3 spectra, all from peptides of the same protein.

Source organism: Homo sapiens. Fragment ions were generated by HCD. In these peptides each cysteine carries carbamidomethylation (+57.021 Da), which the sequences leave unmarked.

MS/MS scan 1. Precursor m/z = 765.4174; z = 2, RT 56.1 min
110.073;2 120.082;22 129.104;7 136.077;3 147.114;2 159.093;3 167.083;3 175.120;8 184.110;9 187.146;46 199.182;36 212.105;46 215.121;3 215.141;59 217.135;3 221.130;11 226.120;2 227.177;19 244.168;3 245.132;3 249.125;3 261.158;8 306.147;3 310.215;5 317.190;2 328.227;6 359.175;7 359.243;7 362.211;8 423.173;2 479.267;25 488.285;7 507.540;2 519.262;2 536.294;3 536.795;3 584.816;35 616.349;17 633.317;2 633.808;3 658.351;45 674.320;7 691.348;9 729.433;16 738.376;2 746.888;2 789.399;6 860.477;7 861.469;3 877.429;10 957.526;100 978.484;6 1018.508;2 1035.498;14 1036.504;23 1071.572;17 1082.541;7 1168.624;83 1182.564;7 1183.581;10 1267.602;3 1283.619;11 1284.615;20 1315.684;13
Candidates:
1) TIFPNPMLQEAIR (0.99)
Labelled peaks: y8 at 957.526 | y10 at 1168.624 | b2 at 215.141 | a2 at 187.146 | int(PN) at 212.105 | y11^2+ at 658.351 | y10^2+ at 584.816 | y8^2+ at 479.267 | immonium F at 120.082 | y9 at 1071.572 | y5 at 616.349 | y6 at 729.433 | y11 at 1315.684 | int(PN-28) at 184.110 | y1 at 175.120 | b3 at 362.211 | int(FPN) at 359.175 | y3 at 359.243 | y7 at 860.477 | y4 at 488.285 | int(FP-28) at 217.135 | y9^2+ isotope at 536.795 | int(FP) at 245.132 | y9^2+ at 536.294

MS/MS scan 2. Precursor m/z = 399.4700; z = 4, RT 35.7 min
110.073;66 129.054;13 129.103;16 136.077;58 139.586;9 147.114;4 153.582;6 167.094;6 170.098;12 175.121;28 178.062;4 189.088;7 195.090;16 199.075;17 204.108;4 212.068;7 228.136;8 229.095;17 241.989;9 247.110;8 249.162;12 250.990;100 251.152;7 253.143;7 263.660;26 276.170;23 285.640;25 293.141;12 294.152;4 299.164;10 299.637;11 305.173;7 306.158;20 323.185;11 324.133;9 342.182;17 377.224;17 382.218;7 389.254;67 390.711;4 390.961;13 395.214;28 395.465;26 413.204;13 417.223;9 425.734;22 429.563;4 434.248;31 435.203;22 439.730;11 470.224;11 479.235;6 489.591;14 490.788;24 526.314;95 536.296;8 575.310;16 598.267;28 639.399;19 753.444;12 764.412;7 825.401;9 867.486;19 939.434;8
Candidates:
1) KGHEYINNIHLTR (0.99)
Labelled peaks: y4 at 526.314 | y3 at 389.254 | immonium H at 110.073 | immonium Y at 136.077 | y7^2+ at 434.248 | parent-17^4+ at 395.214 | b5-17 at 598.267 | y1 at 175.121 | y4^2+ at 263.660 | parent-17^4+ isotope at 395.465 | y8^2+ at 490.788 | y2 at 276.170 | b4-17 at 435.203 | y7-17^2+ at 425.734 | b3-17 at 306.158 | y5 at 639.399 | y7 at 867.486 | y6^2+ at 377.224 | int(NN) at 229.095 | int(INN) at 342.182 | int(GH) at 195.090 | y12^3+ at 489.591 | b7-17^2+ at 413.204 | y6 at 753.444 | b5-17^2+ at 299.637 | b3 at 323.185 | b8-17^2+ at 470.224 | int(GHE) at 324.133 | b7-17 at 825.401 | int(IN) at 228.136 | b8-17 at 939.434 | int(IH) at 251.152 | b3-18 at 305.173 | int(GH-28) at 167.094 | b3-17^2+ at 153.582

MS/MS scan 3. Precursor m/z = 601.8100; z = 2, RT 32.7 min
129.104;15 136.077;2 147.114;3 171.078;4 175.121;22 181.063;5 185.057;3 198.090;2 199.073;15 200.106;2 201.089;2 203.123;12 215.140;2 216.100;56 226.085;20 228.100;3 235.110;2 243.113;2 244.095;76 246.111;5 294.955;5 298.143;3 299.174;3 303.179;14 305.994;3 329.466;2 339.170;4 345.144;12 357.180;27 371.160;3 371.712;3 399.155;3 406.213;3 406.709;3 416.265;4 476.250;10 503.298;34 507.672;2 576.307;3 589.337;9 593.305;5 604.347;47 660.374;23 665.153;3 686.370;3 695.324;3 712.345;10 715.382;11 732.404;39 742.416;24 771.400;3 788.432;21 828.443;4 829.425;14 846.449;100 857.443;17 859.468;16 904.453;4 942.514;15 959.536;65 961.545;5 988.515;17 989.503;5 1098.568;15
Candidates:
1) NELNQTSLQR (0.90)
Labelled peaks: y7 at 846.449 | b2 at 244.095 | y8 at 959.536 | a2 at 216.100 | y5 at 604.347 | y6 at 732.404 | y4 at 503.298 | b3 at 357.180 | y1 at 175.121 | b2-18 at 226.085 | y8-17 at 942.514 | y2 at 303.179 | y7-17 at 829.425 | y6-17 at 715.382 | parent-17^2+ at 593.305 | y3 at 416.265 | b3-18 at 339.170 | y7-18 at 828.443 | int(NQ) at 243.113

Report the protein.
Baculoviral IAP repeat-containing protein 8 (BIRC8, Q96P09).

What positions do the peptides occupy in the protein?
KGHEYINNIHLTR (73-85), TIFPNPMLQEAIR (108-120), NELNQTSLQR (163-172).

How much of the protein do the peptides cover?
The coverage comes to 36 of 236 residues, or 15%.